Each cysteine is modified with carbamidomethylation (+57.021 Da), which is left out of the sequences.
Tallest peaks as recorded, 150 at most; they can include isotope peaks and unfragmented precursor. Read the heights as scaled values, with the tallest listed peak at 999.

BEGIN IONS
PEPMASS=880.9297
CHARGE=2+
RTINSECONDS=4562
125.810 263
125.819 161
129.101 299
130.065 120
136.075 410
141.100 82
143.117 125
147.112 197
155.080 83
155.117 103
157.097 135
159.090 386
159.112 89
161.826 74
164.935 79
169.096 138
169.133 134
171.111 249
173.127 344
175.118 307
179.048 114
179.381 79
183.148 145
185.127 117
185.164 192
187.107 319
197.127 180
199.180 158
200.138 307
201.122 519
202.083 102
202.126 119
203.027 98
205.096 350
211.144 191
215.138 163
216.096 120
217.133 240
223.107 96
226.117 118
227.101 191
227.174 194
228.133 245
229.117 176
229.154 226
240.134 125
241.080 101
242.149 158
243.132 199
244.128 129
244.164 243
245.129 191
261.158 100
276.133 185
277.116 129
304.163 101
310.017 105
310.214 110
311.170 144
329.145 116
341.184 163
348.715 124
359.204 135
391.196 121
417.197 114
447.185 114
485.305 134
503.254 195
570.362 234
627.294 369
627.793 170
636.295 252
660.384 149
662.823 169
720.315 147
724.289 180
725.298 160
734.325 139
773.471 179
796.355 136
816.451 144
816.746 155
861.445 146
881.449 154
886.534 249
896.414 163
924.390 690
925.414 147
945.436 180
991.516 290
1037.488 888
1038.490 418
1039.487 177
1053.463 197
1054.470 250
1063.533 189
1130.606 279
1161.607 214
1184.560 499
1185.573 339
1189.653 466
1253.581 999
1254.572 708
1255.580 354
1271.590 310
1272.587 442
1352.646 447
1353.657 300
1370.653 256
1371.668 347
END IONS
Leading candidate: TVIGDHGDELFSVFGAP
Match confidence: 99%
Could also be: n/a
PTMs: none | Elemental formula: C80H117N19O26 | Precursor error: +1.8 ppm | Share of listed intensity explained: 34% | Protein: Liver carboxylesterase 1 (CES1, P23141) | Organism: Homo sapiens | Termini: one end was not made by the enzyme
Labelled peaks: 187.107: y2; 244.128: y3; 391.196: y4; 201.122: b2; 1037.488: b10; 1184.560: b11; 1271.590: b12; 636.295: b12^2; 1370.653: b13; 169.096: y2-H2O; 226.117: y3-H2O; 1253.581: b12-H2O; 627.294: b12-H2O^2; 1352.646: b13-H2O; 173.127: a2; 276.133: int(FGA); 304.163: int(VFG); 202.126: b2 13C; 627.793: b12-H2O^2 13C; 1038.490: b10 13C; 1039.487: b10 13C2; 1185.573: b11 13C; 1272.587: b12 13C; 1353.657: b13-H2O 13C; 1371.668: b13 13C

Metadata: The specimen is from Homo sapiens. Sample conditions: material: saliva. Proteins were subjected to digestion with trypsin. Fragmentation was carried out by HCD, with Q Exactive as the instrument.